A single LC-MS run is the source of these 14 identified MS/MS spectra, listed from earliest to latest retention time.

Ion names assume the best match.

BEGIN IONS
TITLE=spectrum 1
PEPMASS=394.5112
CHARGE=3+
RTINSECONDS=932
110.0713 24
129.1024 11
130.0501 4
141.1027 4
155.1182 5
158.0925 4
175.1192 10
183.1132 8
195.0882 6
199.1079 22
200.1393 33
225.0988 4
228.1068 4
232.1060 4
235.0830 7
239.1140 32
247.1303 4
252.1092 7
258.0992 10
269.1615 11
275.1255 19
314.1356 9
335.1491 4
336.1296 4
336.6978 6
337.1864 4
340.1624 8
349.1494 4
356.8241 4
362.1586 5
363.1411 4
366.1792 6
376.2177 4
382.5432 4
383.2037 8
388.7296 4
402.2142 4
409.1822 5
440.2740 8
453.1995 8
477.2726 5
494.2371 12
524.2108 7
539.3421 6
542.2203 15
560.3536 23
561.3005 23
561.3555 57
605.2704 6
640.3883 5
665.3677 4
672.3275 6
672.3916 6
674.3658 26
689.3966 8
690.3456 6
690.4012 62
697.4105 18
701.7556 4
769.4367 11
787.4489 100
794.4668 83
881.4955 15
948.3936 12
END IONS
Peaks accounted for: y2 (269.16); y3 (383.20); b2 (239.11); b3 (340.16); b5 (542.22); y3-NH3 (366.18); y4-NH3 (494.24); b4-H2O (409.18); b5-H2O (524.21); immonium H (110.07)
Rank 1: THTSDEQNHL
P(correct): 0.99
Apparently also in the isolation window: HHSEEGRDTL, 3+, precursor 394.18. Ions: b2 (275.13); b3 (362.16); y5 (561.30); y6 (690.35); b8 (948.39)

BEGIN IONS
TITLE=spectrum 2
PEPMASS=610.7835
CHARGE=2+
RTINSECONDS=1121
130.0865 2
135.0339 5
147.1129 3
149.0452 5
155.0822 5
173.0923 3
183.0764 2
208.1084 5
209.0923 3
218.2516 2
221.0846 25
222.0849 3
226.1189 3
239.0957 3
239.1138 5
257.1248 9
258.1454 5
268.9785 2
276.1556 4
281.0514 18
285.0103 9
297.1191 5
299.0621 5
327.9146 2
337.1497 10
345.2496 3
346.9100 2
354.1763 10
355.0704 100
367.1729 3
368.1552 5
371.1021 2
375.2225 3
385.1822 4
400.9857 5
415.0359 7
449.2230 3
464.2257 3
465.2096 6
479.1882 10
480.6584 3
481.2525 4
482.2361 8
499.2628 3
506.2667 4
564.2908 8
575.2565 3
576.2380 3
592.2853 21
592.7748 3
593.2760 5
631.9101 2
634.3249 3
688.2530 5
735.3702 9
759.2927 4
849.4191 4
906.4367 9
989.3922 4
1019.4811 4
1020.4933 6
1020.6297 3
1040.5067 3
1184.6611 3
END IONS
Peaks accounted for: y1 (147.11); y2 (276.16); y3 (375.22); y4 (506.27); y5 (634.32); y6 (735.37); y7 (849.42); y8 (906.44); y9 (1020.49); y1-NH3 (130.09); y2-H2O (258.15); b2-H2O (183.08); b3-H2O (297.12); a2 (173.09)
Rank 1: EANGNTQMVEK
P(correct): 0.90

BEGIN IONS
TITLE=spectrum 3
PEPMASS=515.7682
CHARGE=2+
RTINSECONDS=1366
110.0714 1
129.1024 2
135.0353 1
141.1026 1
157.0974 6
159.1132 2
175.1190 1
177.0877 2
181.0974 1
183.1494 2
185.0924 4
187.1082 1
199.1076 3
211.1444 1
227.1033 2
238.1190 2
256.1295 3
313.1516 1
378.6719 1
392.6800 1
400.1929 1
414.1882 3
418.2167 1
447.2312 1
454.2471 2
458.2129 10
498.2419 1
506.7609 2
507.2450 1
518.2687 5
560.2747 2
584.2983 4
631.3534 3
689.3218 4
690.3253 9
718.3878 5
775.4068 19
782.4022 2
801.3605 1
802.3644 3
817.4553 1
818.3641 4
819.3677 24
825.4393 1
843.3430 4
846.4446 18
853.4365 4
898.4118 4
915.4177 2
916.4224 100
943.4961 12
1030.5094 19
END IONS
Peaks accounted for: y2 (177.09); y4 (447.23); y5 (518.27); y6 (631.35); y7 (718.39); y8 (775.41); y9 (846.44); y10 (943.50); b2 (185.09); b3 (256.13); b4 (313.15); b3-H2O (238.12); a2 (157.10); p-H2O 2+ (506.76)
Rank 1: SPAGSIARNSA
P(correct): 0.99

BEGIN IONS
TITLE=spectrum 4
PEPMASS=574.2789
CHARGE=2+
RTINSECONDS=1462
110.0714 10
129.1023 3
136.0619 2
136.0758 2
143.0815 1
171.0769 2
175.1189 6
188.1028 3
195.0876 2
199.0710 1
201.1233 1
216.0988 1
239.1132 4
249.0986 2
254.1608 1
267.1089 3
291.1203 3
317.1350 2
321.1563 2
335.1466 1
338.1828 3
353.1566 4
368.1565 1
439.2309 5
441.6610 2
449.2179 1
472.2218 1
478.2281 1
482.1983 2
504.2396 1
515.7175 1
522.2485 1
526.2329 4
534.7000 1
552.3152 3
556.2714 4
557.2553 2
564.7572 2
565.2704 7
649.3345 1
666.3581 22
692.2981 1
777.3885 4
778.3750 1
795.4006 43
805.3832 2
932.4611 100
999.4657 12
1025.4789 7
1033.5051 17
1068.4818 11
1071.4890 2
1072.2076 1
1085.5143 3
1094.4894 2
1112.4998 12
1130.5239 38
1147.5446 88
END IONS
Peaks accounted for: y1 (175.12); y2 (338.18); y3 (439.23); y4 (552.32); y5 (666.36); y6 (795.40); y7 (932.46); y8 (1033.51); b2 (216.10); b3 (353.16); b4 (482.20); y2-NH3 (321.16); y5-NH3 (649.33); y6-H2O (777.39); y6-NH3 (778.38); b2-NH3 (199.07); b3-H2O (335.15); b6-NH3 (692.30); a2 (188.10); p-H2O 2+ (565.27); p (1147.54); int(TH) (239.11); int(HE-H2O) (249.10); int(HE) (267.11); int(THE) (368.16); immonium H (110.07); immonium Y (136.08)
Rank 1: NTHENLTYR
P(correct): 0.99

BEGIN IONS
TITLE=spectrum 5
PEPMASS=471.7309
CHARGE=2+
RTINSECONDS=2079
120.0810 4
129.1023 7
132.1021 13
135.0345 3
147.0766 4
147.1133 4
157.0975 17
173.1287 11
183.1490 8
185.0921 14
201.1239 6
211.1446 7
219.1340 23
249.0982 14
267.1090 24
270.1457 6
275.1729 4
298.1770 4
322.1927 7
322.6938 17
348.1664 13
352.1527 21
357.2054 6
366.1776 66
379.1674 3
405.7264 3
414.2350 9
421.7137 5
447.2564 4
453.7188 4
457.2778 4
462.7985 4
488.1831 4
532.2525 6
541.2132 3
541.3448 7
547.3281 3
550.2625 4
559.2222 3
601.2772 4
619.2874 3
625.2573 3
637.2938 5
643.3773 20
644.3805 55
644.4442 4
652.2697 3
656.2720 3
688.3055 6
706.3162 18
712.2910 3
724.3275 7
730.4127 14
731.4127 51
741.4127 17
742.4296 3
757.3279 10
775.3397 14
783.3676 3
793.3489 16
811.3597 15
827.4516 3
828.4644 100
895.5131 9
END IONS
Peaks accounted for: y1 (132.10); y2 (219.13); b2 (267.11); b3 (366.18); b5 (550.26); b6 (637.29); b7 (724.33); b8 (811.36); y2-H2O (201.12); b2-H2O (249.10); b3-H2O (348.17); b5-H2O (532.25); b6-H2O (619.29); b7-H2O (706.32); b8-H2O (793.35); a8 (783.37)
Rank 1: EHVPSSSSI
P(correct): 0.99
Apparently also in the isolation window: LPSPVTAQK, 2+, precursor 470.78. Ions: y1 (147.11); b2 (211.14); y2 (275.17); b3 (298.18); y4 (447.26); y6 (643.38); y7 (730.41)

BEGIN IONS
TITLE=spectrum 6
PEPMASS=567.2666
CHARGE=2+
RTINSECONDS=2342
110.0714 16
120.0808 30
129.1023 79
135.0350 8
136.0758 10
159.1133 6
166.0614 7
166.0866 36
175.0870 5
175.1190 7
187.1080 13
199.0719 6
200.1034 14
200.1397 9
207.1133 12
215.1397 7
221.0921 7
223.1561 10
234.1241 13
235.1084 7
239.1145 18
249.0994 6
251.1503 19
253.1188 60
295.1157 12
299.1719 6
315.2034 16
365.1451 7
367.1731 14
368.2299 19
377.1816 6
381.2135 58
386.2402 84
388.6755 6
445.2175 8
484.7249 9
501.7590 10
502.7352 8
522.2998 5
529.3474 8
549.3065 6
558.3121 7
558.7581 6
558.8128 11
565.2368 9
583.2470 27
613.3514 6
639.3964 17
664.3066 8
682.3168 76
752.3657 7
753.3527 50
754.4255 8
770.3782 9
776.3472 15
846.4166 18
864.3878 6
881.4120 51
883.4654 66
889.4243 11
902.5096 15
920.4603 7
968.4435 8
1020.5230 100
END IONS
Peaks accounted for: y1 (166.09); y2 (253.12); b2 (239.11); b3 (367.17); b5 (583.25); b6 (682.32); b7 (753.35); b7 2+ (377.18); b8 (881.41); b9 (968.44); b9 2+ (484.72); y2-H2O (235.11); b5-H2O (565.24); b6-H2O (664.31); b8-NH3 (864.39); p-NH3 2+ (558.76); int(VAQ) (299.17); immonium H (110.07); immonium F (120.08)
Rank 1: THQSEVAQSF
P(correct): 0.99

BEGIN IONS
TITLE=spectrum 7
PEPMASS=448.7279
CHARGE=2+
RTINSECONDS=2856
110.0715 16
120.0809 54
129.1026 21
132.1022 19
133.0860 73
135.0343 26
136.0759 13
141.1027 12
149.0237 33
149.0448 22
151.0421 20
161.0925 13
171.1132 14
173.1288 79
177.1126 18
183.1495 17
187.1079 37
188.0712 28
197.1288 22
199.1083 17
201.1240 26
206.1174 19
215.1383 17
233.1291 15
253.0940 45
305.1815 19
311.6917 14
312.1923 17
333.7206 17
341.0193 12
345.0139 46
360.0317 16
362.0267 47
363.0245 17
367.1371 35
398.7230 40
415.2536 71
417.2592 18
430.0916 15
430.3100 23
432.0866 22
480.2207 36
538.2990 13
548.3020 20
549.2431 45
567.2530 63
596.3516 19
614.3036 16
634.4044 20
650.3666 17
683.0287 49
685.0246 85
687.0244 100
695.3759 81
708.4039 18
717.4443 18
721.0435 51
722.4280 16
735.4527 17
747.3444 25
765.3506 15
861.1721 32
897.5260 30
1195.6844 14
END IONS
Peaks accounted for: y1 (132.10); b2 (253.09); b3 (367.14); b4 (480.22); b5 (567.25); b7 (765.35); y2-H2O (215.14); y3-H2O (312.19); b5-H2O (549.24); b7-H2O (747.34); immonium H (110.07)
Rank 1: DHNISPTI
P(correct): 0.98

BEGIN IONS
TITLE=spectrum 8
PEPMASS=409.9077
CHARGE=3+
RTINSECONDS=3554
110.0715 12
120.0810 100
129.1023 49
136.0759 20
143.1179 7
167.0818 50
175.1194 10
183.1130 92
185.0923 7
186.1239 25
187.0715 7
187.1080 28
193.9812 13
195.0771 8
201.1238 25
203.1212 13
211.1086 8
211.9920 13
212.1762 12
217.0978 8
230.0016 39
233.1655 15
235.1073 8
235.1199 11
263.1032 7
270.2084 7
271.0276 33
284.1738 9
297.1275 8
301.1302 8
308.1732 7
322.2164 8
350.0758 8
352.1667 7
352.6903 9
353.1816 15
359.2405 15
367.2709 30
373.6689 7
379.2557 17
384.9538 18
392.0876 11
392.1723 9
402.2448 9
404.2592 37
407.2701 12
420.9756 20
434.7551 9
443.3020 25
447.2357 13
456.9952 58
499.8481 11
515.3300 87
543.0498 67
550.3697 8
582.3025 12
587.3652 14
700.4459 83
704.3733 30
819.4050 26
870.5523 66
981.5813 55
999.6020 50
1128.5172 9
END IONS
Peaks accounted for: y3 (359.24); y5 (515.33); y6 2+ (322.22); y7 (700.45); y8 2+ (407.27); y9 (870.55); y10 (999.60); y10-H2O (981.58); b2-H2O (211.11); a2 (201.12)
Rank 1: EVEGLGKGVARL
P(correct): 0.99

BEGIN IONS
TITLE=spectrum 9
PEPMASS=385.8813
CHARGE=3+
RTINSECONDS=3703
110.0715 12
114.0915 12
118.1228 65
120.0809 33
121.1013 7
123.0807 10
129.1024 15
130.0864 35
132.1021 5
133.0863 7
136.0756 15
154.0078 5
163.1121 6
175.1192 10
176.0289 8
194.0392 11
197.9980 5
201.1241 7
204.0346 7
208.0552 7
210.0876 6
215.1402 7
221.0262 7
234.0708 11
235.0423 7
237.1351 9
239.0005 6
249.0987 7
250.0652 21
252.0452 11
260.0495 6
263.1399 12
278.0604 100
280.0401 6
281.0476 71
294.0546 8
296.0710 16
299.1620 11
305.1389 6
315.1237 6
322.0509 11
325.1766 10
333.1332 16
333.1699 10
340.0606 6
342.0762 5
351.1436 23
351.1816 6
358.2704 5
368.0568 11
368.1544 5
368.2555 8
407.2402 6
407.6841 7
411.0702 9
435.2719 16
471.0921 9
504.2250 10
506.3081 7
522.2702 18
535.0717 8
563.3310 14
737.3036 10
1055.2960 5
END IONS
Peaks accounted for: y1 (175.12); y3 (435.27); y4 (506.31); y5 (563.33); b2 (237.14); b4 (407.24); b5 (522.27); immonium H (110.07); immonium F (120.08)
Rank 1: HVVADAGAFLR
P(correct): 0.90

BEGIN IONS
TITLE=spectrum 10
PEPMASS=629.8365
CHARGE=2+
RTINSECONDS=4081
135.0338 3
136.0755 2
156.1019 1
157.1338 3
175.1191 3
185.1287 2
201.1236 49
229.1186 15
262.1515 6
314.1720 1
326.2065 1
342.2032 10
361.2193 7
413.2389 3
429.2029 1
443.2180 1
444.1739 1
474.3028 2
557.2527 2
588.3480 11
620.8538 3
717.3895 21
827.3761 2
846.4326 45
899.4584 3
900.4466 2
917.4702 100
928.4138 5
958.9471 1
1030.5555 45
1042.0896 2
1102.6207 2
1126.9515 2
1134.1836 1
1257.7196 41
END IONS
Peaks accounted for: y1 (175.12); y2 (262.15); y3 (361.22); y4 (474.30); y5 (588.35); y6 (717.39); y7 (846.43); y8 (917.47); y9 (1030.56); b2 (229.12); b3 (342.20); b4 (413.24); y8-H2O (899.46); y8-NH3 (900.45); a2 (201.12); int(IA-CO) (157.13); int(IA) (185.13); int(IAE) (314.17); int(AEEN) (444.17)
Rank 1: DIIAEENIVSR
P(correct): 0.99

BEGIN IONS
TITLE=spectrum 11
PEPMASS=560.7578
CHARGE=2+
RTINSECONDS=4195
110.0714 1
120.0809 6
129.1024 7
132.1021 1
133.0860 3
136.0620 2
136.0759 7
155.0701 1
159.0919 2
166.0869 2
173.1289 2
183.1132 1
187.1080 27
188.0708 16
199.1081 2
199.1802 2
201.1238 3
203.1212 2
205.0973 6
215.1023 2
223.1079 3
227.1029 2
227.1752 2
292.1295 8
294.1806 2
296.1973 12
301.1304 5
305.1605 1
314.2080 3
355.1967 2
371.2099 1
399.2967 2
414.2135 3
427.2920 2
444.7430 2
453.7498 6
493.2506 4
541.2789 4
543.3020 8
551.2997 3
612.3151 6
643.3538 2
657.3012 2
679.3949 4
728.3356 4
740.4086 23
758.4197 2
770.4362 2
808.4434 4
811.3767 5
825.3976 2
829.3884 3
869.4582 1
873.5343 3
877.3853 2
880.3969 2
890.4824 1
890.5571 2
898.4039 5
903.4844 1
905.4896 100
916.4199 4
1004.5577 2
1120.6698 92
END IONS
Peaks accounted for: y1 (205.10); y2 (292.13); b2 (301.13); b3 (414.21); b5 (657.30); b6 (728.34); b7 (829.39); b8 (916.42); b7-H2O (811.38); b8-H2O (898.40); immonium H (110.07); immonium Y (136.08); immonium W (159.09)
Rank 1: YHLQDATSW
P(correct): 0.90

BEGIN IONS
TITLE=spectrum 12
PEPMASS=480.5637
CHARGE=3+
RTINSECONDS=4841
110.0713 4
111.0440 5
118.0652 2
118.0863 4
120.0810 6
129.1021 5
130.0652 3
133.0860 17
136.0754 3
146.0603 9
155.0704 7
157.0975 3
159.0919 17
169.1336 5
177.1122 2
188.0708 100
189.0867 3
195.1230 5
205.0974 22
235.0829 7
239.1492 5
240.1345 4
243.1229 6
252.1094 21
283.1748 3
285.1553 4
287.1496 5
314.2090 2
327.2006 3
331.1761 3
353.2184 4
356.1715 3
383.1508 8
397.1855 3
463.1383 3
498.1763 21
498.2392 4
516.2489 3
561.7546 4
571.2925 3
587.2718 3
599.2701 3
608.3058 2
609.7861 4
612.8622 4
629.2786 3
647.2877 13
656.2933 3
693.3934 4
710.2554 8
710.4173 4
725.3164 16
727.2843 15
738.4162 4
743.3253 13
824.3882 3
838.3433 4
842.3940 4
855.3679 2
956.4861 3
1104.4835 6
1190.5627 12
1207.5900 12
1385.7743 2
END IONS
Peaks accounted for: y1 (205.10); b2 (252.11); b3 (383.15); b4 (498.18); b6 (710.26); b7 (838.34); b10 2+ (561.75); b2-NH3 (235.08); b10-H2O (1104.48); b11-NH3 2+ (609.79); int(LNG) (285.16); immonium H (110.07); immonium W (159.09)
Rank 1: NHMDPDKLNGLW
P(correct): 0.99
Apparently also in the isolation window: HAFWGGSVV, 2+, precursor 480.24. Ions: y1 (118.09); b3 (356.17); b5 (599.27); b6 (656.29); b7 (743.33); b8 (842.39)

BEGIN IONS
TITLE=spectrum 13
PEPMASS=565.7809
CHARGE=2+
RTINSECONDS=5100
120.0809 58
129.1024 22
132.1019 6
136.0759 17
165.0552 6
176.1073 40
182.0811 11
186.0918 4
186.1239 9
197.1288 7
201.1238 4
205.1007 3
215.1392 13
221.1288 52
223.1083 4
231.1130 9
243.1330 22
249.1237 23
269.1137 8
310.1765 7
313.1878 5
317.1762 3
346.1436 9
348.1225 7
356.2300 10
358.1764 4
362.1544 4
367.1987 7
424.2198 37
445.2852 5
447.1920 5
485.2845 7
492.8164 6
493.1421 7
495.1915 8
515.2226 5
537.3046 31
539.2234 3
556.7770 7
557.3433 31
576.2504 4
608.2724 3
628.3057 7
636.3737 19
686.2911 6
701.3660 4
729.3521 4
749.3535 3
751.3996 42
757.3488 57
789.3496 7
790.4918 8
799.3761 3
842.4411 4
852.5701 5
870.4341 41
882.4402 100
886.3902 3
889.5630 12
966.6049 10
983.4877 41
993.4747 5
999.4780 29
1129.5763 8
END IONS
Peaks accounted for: y1 (182.08); y2 (310.18); y3 (367.20); y4 (424.22); y5 (537.30); y6 (636.37); y7 (751.40); y8 (882.44); y9 (983.49); b2 (249.12); b4 (495.19); b2-H2O (231.11); b3-H2O (362.15); b5-H2O (576.25); a2 (221.13); p-H2O 2+ (556.78); int(GK) (186.12); int(MDV) (346.14); int(TMD) (348.12); int(IGGK) (356.23); int(TMDV) (447.19); immonium F (120.08); immonium Y (136.08)
Rank 1: FTMDVIGGKY
P(correct): 0.99
Apparently also in the isolation window: ELVKRILNF, 2+, precursor 566.35. Ions: b2 (243.13); y6 (790.49); b7 (852.57); y7 (889.56); b8 (966.60)

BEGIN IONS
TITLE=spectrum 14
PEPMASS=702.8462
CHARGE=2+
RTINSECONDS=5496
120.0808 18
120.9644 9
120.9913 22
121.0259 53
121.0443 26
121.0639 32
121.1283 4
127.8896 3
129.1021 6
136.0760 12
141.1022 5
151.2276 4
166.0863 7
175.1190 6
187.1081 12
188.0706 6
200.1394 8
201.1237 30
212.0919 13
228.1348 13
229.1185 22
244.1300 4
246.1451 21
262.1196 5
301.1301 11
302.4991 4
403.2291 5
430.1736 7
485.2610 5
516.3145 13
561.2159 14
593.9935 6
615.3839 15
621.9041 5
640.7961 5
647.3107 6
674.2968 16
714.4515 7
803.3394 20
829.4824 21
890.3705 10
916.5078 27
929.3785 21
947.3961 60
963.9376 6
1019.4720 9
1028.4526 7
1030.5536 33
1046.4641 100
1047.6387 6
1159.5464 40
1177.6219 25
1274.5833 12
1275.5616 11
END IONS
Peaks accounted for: y2 (246.15); b2 (301.13); b3 (430.17); b4 (561.22); b5 (674.30); b6 (803.34); b7 (890.37); b8 (947.40); b9 (1046.46); b10 (1159.55); y2-H2O (228.13); y2-NH3 (229.12); b8-H2O (929.38); b9-H2O (1028.45); int(SGV) (244.13); immonium Y (136.08)
Rank 1: YHEMIESGVINL
P(correct): 0.99
Apparently also in the isolation window: DIFNSDVVIVER, 2+, precursor 703.37. Ions: y1 (175.12); y3 (403.23); y4 (516.31); y5 (615.38); y6 (714.45); y7 (829.48); y8 (916.51); y9 (1030.55); y10 (1177.62)

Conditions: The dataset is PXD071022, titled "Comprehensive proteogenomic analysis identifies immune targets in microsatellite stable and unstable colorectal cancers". Sample organism: Homo sapiens. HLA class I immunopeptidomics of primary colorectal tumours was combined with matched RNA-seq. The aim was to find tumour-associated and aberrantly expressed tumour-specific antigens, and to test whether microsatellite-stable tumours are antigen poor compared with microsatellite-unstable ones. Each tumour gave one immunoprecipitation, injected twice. Sample preparation did not include digestion with a protease. Instrument | Orbitrap Ascend.